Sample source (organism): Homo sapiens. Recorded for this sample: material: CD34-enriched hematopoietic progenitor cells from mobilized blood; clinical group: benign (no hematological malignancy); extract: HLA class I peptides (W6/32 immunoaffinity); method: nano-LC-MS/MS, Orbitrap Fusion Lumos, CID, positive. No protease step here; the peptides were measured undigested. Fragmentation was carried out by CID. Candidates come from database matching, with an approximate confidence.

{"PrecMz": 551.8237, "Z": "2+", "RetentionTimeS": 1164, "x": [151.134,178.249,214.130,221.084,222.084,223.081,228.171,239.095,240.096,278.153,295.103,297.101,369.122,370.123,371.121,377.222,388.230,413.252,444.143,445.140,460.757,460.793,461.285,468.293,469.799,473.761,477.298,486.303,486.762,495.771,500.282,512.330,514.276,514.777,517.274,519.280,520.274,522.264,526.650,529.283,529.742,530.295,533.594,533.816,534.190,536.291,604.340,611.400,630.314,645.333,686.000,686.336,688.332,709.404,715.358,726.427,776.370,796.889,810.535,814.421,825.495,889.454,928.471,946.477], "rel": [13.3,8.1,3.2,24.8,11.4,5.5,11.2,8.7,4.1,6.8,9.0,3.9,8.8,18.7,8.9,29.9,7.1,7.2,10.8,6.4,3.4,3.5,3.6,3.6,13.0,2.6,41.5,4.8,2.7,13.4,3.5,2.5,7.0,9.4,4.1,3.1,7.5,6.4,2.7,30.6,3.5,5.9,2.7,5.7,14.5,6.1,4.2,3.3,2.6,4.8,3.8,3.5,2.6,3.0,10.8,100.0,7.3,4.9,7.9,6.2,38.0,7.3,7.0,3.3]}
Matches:
1. KRVQVDVKM | 0.98
Molecular formula: C47H87N15O13S | Theoretical neutral mass: 1101.6328 Da | Bonds covered: 5 of 8 | Neutral mass: 1101.633 Da | Residues the ladder does not order: K1-Q4
Annotated peaks:
  278.153 y2
  377.222 y3
  413.252 b7^2
  468.293 b8-H2O^2
  477.298 b8^2
  512.330 b4
  611.400 b5
  709.404 b6-NH3
  726.427 b6
  825.495 b7
Further peaks fit a co-eluting peptide: GRLMQEVNR [z=2] - b2 214.130, y3 388.230, y4 517.274, y5 645.333, b6 715.358, y6 776.370, b7 814.421, y7 889.454, b8 928.471